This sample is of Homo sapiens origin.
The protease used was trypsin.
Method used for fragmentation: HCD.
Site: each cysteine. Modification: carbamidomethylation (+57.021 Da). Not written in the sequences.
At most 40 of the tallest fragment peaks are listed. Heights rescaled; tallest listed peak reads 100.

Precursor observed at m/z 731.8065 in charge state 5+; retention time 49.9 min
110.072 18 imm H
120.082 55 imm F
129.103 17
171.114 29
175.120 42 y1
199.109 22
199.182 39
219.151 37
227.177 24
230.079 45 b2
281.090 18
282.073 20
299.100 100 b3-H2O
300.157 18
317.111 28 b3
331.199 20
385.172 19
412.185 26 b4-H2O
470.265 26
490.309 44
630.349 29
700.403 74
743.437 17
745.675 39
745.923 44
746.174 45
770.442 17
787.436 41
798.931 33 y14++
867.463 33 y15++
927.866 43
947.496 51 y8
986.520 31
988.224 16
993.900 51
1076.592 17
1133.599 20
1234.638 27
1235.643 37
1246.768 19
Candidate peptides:
1. DNSLFVPTPVQRGALVLIHGEVVHKSKQNLSDR picked at isotope +1 | 0.60